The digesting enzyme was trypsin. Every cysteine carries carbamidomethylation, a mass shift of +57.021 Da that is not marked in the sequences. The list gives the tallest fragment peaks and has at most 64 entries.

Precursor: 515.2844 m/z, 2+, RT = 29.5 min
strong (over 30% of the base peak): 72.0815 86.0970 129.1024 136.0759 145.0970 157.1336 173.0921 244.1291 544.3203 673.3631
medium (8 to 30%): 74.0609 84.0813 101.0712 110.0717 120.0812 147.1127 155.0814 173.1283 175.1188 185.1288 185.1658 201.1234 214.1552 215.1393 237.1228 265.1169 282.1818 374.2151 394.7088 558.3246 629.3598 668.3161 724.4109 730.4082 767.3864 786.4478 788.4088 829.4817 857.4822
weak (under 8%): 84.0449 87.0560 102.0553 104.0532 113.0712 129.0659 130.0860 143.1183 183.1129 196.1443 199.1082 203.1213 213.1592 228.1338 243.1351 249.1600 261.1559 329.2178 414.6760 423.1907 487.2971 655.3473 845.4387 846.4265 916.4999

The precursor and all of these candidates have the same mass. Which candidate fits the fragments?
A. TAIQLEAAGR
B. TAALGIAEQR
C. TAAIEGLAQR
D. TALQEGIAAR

The answer is C.

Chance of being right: 0.90
Labelled peaks: {"a1": 74.0609, "immonium E-H2O": 84.0449, "immonium L/I": 86.0970, "immonium Q": 101.0712, "immonium E": 102.0553, "a2": 145.0970, "b2-H2O": 155.0814, "int(AI-CO)": 157.1336, "b2": 173.0921, "y1": 175.1188, "int(AI)": 185.1288, "int(IE-CO)": 215.1393, "int(IE)": 243.1351, "b3": 244.1291, "y3": 374.2151, "y4": 487.2971, "y5": 544.3203, "y6-H2O": 655.3473, "y6": 673.3631, "y7": 786.4478, "y8": 857.4822}